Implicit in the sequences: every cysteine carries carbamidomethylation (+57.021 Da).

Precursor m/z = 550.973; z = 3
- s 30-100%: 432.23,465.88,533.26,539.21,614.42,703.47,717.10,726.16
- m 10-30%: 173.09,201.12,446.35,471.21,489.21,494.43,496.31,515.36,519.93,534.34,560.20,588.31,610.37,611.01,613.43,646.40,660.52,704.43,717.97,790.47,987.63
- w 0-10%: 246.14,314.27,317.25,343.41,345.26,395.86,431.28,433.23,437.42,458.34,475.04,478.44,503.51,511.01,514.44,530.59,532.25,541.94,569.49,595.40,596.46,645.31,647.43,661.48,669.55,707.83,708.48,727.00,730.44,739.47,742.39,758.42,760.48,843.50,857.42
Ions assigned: y14-H2O++ (717.10); y5 (533.26); y14++ (726.16); y4 (432.23); b9-H2O++ (465.88); y7 or b14++ (703.47); b10-H2O++ (494.43); y10++ (519.93); b2 (201.12); y5-H2O (515.36); y6 (646.40); b6 (613.43); a2 (173.09); y5 isotope (534.34); y13-H2O++ (660.52); b12++ (610.37); y8 (790.47); y9++ (446.35); b10-H2O (987.63); b11++ or y11-H2O++ (560.20); b5-H2O (496.31); b5 (514.44); y8++ (395.86); y2 (246.14); y10-H2O++ (511.01); y3 (317.25); y13++ (669.55); b8++ (431.28); y11++ (569.49); y4 isotope (433.23); b6-H2O (595.40); b3 (314.27); b7 (760.48); y6 isotope (647.43); b8-H2O (843.50); b7-H2O (742.39); b10++ (503.51); b9++ (475.04)
Peptide candidates:
#1 TVLSIVFTSGLTDAAR	99%
Mods: none; Formula: C73H123N19O24; Calculated monoisotopic mass: 1649.8988 Da; Explained intensity: 72%; Bonds covered: 12 of 15; Neutral mass: 1649.897 Da; Stretches of unproven order: T1-V2, S4-I5, A15-R16

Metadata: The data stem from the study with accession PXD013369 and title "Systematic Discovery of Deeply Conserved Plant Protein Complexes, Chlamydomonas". Derived from Chlamydomonas reinhardtii. Conditions of this sample: run type: fraction series; strain: UTEX 2337 (cell wall-less); material: whole cells; extract: nuclear extract (CelLytic PN kit); method: size exclusion fractionation (BioSep-SEC-s4000), Orbitrap Fusion; fraction: 27. Enzymatic digestion was performed using trypsin. Fragment m/z values are accurate only to about 0.5.